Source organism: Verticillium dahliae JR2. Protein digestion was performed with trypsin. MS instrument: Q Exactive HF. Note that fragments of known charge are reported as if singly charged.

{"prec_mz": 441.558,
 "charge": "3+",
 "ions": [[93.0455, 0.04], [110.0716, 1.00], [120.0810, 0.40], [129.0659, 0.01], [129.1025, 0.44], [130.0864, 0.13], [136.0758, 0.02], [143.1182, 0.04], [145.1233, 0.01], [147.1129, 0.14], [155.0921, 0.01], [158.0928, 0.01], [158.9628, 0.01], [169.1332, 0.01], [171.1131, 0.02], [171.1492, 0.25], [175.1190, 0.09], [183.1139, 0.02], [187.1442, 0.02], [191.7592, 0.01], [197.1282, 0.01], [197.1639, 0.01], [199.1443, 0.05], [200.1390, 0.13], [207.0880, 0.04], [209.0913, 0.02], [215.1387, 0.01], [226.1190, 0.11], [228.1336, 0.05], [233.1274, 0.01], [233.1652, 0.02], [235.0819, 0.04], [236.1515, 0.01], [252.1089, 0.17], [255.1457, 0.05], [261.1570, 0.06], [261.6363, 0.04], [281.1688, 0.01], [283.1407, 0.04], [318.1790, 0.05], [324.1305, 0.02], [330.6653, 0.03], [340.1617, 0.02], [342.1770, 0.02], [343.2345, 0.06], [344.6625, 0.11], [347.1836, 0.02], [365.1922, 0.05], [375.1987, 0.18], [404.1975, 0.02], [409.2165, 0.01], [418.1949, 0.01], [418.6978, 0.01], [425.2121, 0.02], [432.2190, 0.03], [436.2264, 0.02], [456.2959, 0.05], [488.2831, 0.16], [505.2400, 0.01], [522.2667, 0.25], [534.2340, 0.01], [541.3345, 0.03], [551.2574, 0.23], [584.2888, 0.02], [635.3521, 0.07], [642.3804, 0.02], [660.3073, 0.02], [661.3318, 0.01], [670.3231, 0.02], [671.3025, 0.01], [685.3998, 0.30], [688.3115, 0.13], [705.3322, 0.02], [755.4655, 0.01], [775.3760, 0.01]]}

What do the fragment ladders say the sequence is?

With m/z 441.558 and charge 3+, the precursor has a neutral mass of 1321.652 Da.

y-ion ladder, read starting at the C-terminus, from H2O plus a proton (19.018):
y1 147.1129: +128.0951 = K
y2 261.1570: +114.0441 = N
y3 318.1790: +57.0220 = G
y4 375.1987: +57.0197 = G
y5 488.2831: +113.0844 = L/I
y6 635.3521: +147.0690 = F
The gap from the last y ion to the whole peptide (MH+) is 687.31, which corresponds to unidentified residues

The b series is read from the N-terminus and starts from a proton (1.007):
b2 252.1089: +251.1016 = maybe H + N; order not shown
b3 365.1922: +113.0833 = L/I
b4 436.2264: +71.0342 = A
b5 551.2574: +115.0310 = D
b6 688.3115: +137.0541 = H

Together the steps give [251.1016 Da]LADHFLGGNK, with each open stretch written as its mass. Each L may be isoleucine.

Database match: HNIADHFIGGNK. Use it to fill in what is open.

251.1016: HN, 251.102 by calculation
Total: 1321.653 Da calculated, 1321.652 Da from the precursor.

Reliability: 99%
Interpreted peaks: imm H = 110.0716 | imm F = 120.0810 | y(1)-H2O = 129.1025 | y(1)-NH3 = 130.0864 | internal IG-CO = 143.1182 | y(1) = 147.1129 | internal IG = 171.1131 | internal NI-CO = 200.1390 | internal NI = 228.1336 | b(2)-NH3 = 235.0819 | b(2) = 252.1089 | y(2) = 261.1570 | y(3) = 318.1790 | internal ADH = 324.1305 | internal IGGN = 342.1770 | b(6)++ = 344.6625 | b(3)-H2O = 347.1836 | b(3) = 365.1922 | y(4) = 375.1987 | b(7)++ = 418.1949 | b(4) = 436.2264 | y(5) = 488.2831 | b(5)-NH3 = 534.2340 | b(5) = 551.2574 | y(6) = 635.3521 | b(6) = 688.3115